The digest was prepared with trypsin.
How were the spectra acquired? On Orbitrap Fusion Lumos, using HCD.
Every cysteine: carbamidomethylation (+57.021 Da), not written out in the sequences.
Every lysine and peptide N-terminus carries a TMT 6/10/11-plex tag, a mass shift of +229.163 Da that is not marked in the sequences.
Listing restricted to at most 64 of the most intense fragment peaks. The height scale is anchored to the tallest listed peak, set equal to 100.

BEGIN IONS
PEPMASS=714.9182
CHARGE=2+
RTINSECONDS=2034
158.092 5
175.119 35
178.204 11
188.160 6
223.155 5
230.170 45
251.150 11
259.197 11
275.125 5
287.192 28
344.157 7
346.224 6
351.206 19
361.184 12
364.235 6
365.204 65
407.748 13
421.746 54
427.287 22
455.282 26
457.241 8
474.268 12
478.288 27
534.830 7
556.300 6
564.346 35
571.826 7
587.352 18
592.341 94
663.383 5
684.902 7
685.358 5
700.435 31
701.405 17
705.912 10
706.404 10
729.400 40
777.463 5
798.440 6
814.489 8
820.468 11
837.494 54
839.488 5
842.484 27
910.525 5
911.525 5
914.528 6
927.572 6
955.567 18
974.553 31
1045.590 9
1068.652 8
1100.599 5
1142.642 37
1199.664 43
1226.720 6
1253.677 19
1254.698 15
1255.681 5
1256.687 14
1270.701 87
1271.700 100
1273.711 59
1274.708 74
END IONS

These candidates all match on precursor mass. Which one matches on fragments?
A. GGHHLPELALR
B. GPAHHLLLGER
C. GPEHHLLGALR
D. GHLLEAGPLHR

Result: B, GPAHHLLLGER.

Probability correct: 99%
Peak annotations: {"y1-NH3": 158.092, "y1": 175.119, "int. HL-CO": 223.155, "whole tag": 230.170, "int. HL": 251.150, "a1": 259.197, "int. HH": 275.125, "b1": 287.192, "y3-NH3": 344.157, "y3": 361.184, "int. HLL": 364.235, "b5^2": 365.204, "b6^2": 421.746, "a3": 427.287, "b3": 455.282, "y4-NH3": 457.241, "y4": 474.268, "b7^2": 478.288, "b8^2": 534.830, "int. PAHHL": 556.300, "a4": 564.346, "y10^2": 571.826, "y5": 587.352, "b4": 592.341, "y6": 700.435, "a5": 701.405, "precursor-H2O^2": 705.912, "precursor-NH3^2": 706.404, "b5": 729.400, "a6": 814.489, "y7-NH3": 820.468, "y7": 837.494, "b6": 842.484, "a7": 927.572, "b7": 955.567, "y8": 974.553, "y9": 1045.590, "b8": 1068.652, "y10": 1142.642}